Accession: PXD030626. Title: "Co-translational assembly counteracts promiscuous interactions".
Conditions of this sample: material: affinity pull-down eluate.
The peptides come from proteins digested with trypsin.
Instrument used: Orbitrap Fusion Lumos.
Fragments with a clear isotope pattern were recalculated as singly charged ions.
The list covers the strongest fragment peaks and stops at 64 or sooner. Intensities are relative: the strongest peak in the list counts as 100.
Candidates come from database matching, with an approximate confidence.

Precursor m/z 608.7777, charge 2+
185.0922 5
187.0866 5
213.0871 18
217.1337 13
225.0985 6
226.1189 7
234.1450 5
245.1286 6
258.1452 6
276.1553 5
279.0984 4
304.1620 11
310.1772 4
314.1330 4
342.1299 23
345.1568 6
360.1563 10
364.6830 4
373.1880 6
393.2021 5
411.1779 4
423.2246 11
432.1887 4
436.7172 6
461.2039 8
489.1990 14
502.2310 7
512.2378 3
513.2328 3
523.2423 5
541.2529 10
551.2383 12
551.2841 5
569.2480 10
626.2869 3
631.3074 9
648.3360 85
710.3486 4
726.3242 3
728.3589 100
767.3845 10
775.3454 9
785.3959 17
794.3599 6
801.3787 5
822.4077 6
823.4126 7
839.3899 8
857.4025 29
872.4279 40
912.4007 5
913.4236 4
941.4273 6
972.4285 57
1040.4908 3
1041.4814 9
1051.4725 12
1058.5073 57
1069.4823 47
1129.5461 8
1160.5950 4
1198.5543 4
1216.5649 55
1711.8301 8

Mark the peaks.
* 728.3589 = y6
* 972.4285 = y8
* 1069.4823 = y9
* 857.4025 = y7
* 342.1299 = int. PDE
* 489.1990 = b4
* 217.1337 = a2
* 1051.4725 = y9-H2O
* 304.1620 = y2
* 360.1563 = b3
* 631.3074 = y5
* 839.3899 = y7-H2O
* 461.2039 = a4
* 245.1286 = b2
* 364.6830 = y6(2+)
* 710.3486 = y6-H2O
* 513.2328 = y4-NH3

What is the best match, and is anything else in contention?
#1 FPDEPTPEER (99%)